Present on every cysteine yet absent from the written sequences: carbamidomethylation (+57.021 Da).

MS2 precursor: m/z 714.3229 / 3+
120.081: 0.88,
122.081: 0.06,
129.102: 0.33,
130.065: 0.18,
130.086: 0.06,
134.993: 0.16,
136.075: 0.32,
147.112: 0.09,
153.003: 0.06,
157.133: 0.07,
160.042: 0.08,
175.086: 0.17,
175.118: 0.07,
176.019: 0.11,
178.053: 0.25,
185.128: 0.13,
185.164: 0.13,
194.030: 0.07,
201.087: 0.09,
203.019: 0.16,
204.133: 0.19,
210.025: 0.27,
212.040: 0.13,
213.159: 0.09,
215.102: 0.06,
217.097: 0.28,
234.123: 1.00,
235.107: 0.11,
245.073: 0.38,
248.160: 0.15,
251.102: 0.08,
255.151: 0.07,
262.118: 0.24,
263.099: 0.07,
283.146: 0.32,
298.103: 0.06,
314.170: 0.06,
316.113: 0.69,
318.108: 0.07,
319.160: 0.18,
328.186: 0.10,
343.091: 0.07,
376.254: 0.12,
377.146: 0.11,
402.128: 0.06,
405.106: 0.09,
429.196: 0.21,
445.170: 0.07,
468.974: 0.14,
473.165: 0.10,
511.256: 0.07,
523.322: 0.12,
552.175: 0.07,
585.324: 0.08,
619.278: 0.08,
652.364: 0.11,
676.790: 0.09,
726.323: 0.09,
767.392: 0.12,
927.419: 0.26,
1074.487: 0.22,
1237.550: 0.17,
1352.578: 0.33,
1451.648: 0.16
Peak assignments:
120.081: imm. F
129.102: y1-H2O
130.086: y1-NH3
136.075: imm. Y
147.112: y1
157.133: AL-CO internal
185.128: AL internal
185.164: LV-CO internal
201.087: EA internal
213.159: LV internal
215.102: VD internal
234.123: a2
248.160: y2
262.118: b2
298.103: DEA-H2O internal
314.170: EAL internal
316.113: DEA internal
328.186: LVD internal
376.254: y3
377.146: b3
405.106: CDE internal
429.196: DEAL internal
523.322: y4
552.175: FCDE internal
619.278: y9++
652.364: y5
676.790: y10++
726.323: y11++
767.392: y6
927.419: y7
1074.487: y8
1237.550: y9
1352.578: y10
1451.648: y11
Proposed peptide: NFDEALVDYFCDEFKTK
Certainty: secure, 99%
Competing matches: n/a
PTMs: only the fixed ones
Chemical formula: C97H137N21O32S
Monoisotopic mass: 2139.9459 Da
Mass error: +0.4 ppm
Explained intensity: 63%
Bonds covered: 13 of 16
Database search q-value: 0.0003
Protein's organism: Mus musculus

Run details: This sample is of Mus musculus origin. Sample details: material: testis lysate; treatment: immunoprecipitation with anti-SMG7. Proteolysis was carried out with trypsin. Instrument used: LTQ Orbitrap Elite. Fragmentation used: HCD.